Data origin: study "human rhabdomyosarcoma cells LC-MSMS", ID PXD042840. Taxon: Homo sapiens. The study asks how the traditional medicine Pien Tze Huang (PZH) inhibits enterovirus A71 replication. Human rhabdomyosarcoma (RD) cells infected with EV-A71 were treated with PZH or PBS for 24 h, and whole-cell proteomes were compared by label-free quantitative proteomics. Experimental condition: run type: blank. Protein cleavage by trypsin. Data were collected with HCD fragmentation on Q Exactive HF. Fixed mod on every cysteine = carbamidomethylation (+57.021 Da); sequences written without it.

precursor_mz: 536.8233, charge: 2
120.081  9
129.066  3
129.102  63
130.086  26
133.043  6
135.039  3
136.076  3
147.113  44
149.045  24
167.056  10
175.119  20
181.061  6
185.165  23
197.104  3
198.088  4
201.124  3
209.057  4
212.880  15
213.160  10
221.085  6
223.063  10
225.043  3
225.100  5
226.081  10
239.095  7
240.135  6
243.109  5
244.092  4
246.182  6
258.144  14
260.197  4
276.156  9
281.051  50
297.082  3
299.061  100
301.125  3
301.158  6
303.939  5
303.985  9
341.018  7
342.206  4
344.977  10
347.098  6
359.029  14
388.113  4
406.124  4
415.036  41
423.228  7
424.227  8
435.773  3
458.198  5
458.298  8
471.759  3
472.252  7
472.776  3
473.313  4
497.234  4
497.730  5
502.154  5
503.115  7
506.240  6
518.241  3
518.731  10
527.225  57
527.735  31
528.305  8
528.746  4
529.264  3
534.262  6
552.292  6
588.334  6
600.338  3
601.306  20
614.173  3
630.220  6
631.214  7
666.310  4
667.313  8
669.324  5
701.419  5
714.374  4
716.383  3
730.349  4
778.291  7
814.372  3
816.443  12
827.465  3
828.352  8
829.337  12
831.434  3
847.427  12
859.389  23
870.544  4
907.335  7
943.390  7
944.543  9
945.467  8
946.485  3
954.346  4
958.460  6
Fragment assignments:
m/z 147.113: y1
m/z 246.182: y2
m/z 473.313: y4
m/z 588.334: y5
m/z 701.419: y6
m/z 816.443: y7
m/z 944.543: y8
m/z 472.776: y8²⁺
m/z 600.338: b5
m/z 714.374: b6
m/z 827.465: b7
m/z 129.102: y1-H2O
m/z 130.086: y1-NH3
m/z 528.305: prec-NH3²⁺
Candidate sequences:
* KKDIN[+0.9840]NIVK	good, 90%
Modifications: deamidation on N5 | Formula: C47H85N13O15 | Calculated mass: 1071.6288 Da | Error: +3.0 ppm | Intensity explained: 19% | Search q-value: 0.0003 | Taxon: Homo sapiens | Order taken from the database: none